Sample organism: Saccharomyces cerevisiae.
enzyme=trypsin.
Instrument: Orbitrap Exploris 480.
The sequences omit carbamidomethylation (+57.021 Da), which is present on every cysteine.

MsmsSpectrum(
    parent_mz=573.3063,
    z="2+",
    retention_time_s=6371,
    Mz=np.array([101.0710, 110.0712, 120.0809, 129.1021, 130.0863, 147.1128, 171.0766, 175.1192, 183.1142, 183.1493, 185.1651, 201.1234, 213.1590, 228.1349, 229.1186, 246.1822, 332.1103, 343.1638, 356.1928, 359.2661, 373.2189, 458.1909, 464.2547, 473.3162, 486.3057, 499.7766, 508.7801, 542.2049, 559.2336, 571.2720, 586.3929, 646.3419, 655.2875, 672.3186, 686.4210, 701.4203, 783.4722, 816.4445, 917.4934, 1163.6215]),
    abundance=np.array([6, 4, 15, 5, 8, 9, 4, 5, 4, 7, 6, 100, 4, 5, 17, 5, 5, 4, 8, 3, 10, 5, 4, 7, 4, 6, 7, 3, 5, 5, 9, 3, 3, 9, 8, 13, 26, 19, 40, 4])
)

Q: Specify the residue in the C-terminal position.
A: K (lysine).

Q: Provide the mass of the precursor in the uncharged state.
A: Computed: 1144.598 Da. Method: (m/z − 1.00728) × 2.

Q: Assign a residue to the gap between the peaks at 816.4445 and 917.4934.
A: The residue matching the gap of 101.0489 is threonine (T), residue mass 101.0477.

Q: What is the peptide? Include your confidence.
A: {"DLTDDINLVK": 0.99}

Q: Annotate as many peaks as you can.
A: 129.1021: y1-H2O, 130.0863: y1-NH3, 147.1128: y1, 185.1651: LV-CO internal, 201.1234: a2, 213.1590: LV internal, 228.1349: IN internal, 229.1186: b2, 246.1822: y2, 332.1103: TDD internal, 343.1638: DIN internal, 359.2661: y3, 458.1909: DDIN internal, 542.2049: b5-H2O, 586.3929: y5, 655.2875: b6-H2O, 701.4203: y6, 816.4445: y7, 917.4934: y8